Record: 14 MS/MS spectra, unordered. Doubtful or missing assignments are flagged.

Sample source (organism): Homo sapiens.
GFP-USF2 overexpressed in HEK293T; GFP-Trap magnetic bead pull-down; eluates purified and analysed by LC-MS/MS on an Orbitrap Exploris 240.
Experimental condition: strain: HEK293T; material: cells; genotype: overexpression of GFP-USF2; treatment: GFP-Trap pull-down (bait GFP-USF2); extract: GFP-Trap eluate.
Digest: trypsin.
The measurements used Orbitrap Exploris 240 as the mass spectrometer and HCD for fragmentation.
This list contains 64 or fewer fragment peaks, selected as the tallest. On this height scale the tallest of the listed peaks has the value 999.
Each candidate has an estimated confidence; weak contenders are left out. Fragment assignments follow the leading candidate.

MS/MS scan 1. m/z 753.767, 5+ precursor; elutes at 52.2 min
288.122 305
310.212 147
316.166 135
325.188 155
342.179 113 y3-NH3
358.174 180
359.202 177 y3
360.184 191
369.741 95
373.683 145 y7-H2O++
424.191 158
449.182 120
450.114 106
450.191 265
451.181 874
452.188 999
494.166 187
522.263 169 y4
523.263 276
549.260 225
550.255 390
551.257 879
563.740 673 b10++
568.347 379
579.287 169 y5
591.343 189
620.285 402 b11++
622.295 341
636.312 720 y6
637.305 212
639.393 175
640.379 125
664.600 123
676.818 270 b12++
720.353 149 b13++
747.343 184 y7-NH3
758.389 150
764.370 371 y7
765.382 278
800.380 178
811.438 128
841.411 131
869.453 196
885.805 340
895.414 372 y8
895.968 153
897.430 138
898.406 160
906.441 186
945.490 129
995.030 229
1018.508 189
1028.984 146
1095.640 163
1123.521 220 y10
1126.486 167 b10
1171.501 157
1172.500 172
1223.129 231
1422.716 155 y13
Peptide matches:
- MTSHHFEGAQILSQLQC(+57.02)SGMVSVLDLMQGGYPSR (confidence 90%)
PTMs: carbamidomethylation on C17 | Formula: C160H254N46O51S4 | Bonds covered: 12 of 33 | Residues the ladder does not order: M1-Q10, Q14-V21, S22-L24, D25-L26, P32-R34

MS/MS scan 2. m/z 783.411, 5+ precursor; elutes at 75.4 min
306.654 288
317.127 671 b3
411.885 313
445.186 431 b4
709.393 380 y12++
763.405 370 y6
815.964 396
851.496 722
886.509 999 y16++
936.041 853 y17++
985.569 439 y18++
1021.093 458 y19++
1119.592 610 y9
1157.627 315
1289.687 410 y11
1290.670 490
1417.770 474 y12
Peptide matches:
- NAMQIVGFMDHEAESVLAVVAAVLKLGNIEFKPESR (confidence 90%)
PTMs: none | Formula: C174H282N46O52S2 | Bonds covered: 10 of 35 | Residues the ladder does not order: N1-M3, I5-L17, A21-L24, L26-G27, N28-E30, F31-R36

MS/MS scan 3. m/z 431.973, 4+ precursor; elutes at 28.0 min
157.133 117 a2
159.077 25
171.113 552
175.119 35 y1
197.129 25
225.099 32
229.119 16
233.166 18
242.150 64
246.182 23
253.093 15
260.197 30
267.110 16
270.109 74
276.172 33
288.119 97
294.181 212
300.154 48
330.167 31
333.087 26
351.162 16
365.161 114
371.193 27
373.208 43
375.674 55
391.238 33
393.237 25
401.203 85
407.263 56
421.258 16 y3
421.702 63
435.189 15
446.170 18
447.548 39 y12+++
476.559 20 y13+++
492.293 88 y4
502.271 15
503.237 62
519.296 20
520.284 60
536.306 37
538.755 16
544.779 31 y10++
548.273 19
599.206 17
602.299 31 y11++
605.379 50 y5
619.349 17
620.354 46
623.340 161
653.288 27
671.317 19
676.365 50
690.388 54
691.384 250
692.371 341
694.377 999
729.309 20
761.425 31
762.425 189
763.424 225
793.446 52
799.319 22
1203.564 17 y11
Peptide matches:
- ALLSHDSGSDHLAFVR (confidence 90%)
PTMs: none | Formula: C75H117N23O24 | Bonds covered: 8 of 15 | Residues the ladder does not order: A1-L3, S7-H11, F14-V15

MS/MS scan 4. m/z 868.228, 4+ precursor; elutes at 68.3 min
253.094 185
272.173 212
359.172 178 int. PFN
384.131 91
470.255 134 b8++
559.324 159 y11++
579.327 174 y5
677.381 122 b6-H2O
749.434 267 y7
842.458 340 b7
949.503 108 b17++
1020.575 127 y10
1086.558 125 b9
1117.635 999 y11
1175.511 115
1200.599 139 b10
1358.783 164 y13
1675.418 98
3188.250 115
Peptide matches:
- HIFPVTFPFNPSSLALETIQIPASLGLGFISR (confidence 90%)
PTMs: none | Formula: C165H253N39O43 | Bonds covered: 10 of 31 | Residues the ladder does not order: H1-F7, P11-E17, T18-I19, Q20-I21, A23-L25, G26-L27, G28-R32

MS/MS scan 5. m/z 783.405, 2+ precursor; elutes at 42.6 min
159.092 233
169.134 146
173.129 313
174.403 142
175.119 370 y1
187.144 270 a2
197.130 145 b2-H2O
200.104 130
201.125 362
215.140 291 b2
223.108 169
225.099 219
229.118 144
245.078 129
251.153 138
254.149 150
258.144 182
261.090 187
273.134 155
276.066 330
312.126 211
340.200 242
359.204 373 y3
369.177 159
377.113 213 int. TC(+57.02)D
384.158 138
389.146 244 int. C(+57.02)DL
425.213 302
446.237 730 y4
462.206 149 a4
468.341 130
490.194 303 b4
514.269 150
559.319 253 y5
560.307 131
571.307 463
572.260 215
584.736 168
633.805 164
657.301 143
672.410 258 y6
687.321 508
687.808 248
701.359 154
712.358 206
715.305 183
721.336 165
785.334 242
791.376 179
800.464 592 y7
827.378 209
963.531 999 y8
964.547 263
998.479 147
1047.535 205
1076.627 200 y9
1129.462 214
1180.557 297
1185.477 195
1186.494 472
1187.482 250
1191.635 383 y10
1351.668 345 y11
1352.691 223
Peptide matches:
- ITC(+57.02)DLYQLISPSR (confidence 99%)
PTMs: carbamidomethylation on C3 | Formula: C68H112N18O22S | Bonds covered: 10 of 12 | Residues the ladder does not order: I1-T2, P11-S12

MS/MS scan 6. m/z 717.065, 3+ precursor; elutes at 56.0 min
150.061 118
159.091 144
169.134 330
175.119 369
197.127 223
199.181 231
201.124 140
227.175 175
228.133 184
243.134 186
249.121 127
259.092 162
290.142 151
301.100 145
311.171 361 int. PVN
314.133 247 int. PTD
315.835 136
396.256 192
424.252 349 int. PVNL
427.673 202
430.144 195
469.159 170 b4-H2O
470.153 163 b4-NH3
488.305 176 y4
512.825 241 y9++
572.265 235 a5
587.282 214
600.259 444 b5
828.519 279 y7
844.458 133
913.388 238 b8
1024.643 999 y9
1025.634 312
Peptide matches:
- QENDIPTDLVPVNLLLEVK (confidence 90%)
PTMs: none | Formula: C96H161N23O32 | Bonds covered: 5 of 18 | Residues the ladder does not order: Q1-I5, P6-D8, L9-V10, P11-V12, N13-L15, L16-K19

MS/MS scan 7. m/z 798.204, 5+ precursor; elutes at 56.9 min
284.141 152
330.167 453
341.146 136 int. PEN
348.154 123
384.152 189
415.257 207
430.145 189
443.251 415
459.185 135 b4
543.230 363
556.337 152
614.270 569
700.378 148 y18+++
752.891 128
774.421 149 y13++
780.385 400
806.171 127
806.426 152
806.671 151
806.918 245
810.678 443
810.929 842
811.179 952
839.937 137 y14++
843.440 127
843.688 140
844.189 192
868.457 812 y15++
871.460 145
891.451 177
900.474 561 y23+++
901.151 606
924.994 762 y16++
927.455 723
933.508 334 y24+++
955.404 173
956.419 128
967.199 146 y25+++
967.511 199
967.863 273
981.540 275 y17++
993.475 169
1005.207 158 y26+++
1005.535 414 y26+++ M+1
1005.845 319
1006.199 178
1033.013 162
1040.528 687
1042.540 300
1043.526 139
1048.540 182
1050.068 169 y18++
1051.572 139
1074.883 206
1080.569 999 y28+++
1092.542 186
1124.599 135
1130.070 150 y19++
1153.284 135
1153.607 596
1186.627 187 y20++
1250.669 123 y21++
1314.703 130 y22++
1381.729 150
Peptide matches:
- NTDQASMPENTVAQKLC(+57.02)HLLGMNVMEFTRAILTPR (confidence 90%)
PTMs: carbamidomethylation on C17 | Formula: C169H280N50O53S4 | Bonds covered: 16 of 34 | Residues the ladder does not order: N1-Q4, A5-M7, P8-E9, N23-R35

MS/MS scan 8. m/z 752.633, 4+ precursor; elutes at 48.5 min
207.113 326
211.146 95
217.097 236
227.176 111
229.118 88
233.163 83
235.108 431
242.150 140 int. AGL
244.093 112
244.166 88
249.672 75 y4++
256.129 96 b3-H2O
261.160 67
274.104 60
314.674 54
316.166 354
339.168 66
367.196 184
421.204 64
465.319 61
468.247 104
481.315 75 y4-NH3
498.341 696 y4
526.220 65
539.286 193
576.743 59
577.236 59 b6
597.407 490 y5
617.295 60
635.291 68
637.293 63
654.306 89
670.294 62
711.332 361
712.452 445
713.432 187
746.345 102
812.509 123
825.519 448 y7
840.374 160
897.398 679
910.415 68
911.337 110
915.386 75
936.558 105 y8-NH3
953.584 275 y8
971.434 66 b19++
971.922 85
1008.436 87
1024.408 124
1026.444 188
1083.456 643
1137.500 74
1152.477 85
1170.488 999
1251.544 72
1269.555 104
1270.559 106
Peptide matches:
- VSSSSELDLPSGDHC(+57.02)EAGLLQLDVPLLR (confidence 60%)

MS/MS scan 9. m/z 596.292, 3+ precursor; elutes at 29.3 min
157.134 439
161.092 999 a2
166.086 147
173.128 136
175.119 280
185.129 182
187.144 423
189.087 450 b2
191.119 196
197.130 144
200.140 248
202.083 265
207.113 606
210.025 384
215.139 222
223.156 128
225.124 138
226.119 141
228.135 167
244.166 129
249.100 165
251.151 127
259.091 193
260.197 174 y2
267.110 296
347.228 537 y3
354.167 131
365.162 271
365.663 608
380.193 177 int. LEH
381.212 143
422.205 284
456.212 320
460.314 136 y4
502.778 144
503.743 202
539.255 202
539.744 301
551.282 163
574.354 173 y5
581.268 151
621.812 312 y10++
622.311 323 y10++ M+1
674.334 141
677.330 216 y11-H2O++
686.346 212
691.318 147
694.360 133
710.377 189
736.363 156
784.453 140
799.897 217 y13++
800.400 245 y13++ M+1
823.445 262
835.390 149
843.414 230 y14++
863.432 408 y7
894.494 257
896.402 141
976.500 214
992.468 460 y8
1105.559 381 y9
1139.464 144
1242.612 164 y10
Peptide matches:
- TSNLEHLEC(+57.02)ENISLK (confidence 99%)
PTMs: carbamidomethylation on C9 | Formula: C74H123N21O28S | Bonds covered: 10 of 14 | Residues the ladder does not order: N3-E5, C9-E10, L14-K15

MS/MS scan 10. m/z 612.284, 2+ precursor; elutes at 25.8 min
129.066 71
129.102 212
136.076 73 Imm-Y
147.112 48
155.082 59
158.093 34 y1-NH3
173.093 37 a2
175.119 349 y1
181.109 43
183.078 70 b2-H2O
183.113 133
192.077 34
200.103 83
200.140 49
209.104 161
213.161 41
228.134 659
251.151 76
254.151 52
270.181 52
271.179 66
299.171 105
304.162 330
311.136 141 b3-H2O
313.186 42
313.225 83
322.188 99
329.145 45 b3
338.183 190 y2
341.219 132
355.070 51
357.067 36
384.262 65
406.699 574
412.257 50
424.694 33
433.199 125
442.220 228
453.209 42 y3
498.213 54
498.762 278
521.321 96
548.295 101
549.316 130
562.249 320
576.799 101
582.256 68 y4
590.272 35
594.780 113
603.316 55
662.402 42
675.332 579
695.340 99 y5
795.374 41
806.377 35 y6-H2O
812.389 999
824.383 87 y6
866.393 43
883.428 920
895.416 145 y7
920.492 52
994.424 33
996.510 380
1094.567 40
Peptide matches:
- EAQAELEDYR (confidence 90%)
PTMs: none | Formula: C51H78N14O21 | Bonds covered: 7 of 9 | Residues the ladder does not order: E1-Q3

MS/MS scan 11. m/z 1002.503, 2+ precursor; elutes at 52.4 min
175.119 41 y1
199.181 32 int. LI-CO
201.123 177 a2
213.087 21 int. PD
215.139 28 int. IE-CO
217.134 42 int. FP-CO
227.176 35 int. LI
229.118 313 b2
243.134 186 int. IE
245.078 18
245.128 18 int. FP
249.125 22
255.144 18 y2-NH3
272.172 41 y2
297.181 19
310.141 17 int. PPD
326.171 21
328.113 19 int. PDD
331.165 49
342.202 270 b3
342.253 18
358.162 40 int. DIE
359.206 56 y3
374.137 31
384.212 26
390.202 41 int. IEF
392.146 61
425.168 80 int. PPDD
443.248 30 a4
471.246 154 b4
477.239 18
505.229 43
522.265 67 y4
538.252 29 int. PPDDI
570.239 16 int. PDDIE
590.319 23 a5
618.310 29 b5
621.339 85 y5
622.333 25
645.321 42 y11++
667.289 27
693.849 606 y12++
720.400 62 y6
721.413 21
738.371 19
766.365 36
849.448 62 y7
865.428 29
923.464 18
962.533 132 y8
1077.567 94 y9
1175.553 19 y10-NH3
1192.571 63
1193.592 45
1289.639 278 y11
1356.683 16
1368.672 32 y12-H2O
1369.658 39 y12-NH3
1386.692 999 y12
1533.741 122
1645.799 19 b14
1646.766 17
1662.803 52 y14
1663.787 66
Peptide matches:
- DLIEFPPDDIEVVYSPR (confidence 99%)
PTMs: none | Formula: C92H138N20O30 | Bonds covered: 14 of 16 | Residues the ladder does not order: D1-L2, P7-D8

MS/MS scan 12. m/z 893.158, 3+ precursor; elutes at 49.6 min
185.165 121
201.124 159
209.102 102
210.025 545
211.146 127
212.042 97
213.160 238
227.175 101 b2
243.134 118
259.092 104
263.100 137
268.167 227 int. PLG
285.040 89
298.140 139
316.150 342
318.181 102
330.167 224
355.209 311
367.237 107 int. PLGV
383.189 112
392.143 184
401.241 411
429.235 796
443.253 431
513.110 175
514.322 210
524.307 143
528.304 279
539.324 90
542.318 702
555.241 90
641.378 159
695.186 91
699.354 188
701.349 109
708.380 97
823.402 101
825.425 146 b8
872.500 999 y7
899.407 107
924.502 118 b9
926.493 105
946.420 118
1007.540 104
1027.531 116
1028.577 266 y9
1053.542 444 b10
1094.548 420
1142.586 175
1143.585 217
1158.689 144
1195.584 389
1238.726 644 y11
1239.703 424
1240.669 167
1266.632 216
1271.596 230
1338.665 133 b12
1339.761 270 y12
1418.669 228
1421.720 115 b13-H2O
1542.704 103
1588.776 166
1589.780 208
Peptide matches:
- LISHMGSVVEWVTPLGVPVIQPYR (confidence 90%)
PTMs: none | Formula: C125H197N31O32S | Bonds covered: 8 of 23 | Residues the ladder does not order: S3-V8, W11-V12, P14-L15, G16-V17, P18-R24

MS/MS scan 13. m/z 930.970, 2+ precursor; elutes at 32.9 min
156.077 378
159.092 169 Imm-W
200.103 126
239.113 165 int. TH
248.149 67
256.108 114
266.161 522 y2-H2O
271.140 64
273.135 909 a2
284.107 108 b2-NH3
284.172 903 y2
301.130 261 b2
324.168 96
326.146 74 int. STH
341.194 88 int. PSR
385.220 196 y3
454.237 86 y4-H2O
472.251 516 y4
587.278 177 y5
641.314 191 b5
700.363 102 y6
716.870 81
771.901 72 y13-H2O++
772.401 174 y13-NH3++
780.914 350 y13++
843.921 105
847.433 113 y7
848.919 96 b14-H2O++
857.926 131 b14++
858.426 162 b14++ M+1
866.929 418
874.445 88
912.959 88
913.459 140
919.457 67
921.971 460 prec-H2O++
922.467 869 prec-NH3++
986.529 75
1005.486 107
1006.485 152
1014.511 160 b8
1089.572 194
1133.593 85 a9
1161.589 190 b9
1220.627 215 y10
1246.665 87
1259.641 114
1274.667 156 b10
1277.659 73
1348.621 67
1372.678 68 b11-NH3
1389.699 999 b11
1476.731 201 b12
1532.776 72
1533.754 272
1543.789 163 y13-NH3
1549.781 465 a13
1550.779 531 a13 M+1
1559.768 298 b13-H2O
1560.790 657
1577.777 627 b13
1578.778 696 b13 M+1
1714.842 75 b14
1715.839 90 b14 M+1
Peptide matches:
- NWPSRPYLFLDSTHK (confidence 99%)
PTMs: none | Formula: C87H125N23O23 | Bonds covered: 9 of 14 | Residues the ladder does not order: N1-W2, P3-R5, P6-L8

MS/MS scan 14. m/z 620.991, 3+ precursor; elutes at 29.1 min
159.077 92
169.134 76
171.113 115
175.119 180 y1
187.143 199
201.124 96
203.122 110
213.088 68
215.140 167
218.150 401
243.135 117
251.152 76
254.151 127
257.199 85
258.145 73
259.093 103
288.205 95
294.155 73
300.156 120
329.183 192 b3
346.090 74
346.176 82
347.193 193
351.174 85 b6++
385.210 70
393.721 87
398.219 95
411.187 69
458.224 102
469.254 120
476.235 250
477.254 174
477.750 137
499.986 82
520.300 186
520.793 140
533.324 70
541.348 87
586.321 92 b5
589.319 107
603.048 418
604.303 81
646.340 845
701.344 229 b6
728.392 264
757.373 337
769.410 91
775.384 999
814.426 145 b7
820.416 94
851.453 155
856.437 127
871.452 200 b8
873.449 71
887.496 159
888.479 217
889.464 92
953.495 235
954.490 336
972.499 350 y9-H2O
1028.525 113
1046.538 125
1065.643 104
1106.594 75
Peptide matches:
- QLSKEDLGFSGRAPAER (confidence 90%)
PTMs: none | Formula: C79H129N25O27 | Bonds covered: 6 of 16 | Residues the ladder does not order: Q1-S3, K4-E5, F9-E16